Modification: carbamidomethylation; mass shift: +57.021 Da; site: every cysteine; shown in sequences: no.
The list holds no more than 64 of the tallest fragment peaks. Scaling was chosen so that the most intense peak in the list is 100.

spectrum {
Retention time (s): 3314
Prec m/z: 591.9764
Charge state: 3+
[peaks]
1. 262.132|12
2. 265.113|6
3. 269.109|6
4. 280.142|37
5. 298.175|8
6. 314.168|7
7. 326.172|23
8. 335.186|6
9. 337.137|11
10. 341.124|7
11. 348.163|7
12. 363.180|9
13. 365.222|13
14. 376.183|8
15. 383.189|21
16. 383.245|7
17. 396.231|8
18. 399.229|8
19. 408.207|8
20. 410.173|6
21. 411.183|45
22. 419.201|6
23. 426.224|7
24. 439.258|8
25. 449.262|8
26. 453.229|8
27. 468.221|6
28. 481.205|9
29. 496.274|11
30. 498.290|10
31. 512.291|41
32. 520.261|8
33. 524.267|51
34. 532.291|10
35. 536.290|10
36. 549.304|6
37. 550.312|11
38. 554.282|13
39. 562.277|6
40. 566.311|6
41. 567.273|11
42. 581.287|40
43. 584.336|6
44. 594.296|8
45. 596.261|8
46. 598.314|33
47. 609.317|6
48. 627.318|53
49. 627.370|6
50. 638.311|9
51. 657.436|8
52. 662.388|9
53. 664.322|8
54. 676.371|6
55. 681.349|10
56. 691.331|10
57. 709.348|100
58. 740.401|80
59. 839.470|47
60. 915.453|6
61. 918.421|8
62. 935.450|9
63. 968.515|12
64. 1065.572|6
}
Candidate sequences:
#1 AAHMLGQPEVLDFFAK 99%
Modified residues: none; Formula: C82H124N20O22S; Monoisotopic mass: 1772.8920 Da; Precursor error: +8.7 ppm; Matched intensity: 68%; Bond coverage: 11 of 15; Protein match: Aldehyde dehydrogenase domain-containing protein (LOC123448360, A0A8I6WL98); Position in protein: 121-136; Taxon: Hordeum vulgare; Stretches of unproven order: A1-H3, F14-K16
Ions assigned:
262.132,b3-18
269.109,int HM
280.142,b3
326.172,int PEV
365.222,y3
383.189,a4
410.173,int DFF
411.183,b4
439.258,int PEVL
453.229,int AHML
468.221,b9(2+)
496.274,a5
512.291,y4
524.267,b5
554.282,int PEVLD
581.287,b6
627.318,y5
681.349,a7
691.331,b7-18
709.348,b7
740.401,y6
839.470,y7
918.421,b9-17
935.450,b9
968.515,y8
1065.572,y9

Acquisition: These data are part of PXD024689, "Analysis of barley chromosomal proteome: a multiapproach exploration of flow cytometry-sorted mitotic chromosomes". Sample from Hordeum vulgare. Protease: trypsin. Acquisition was done on maXis.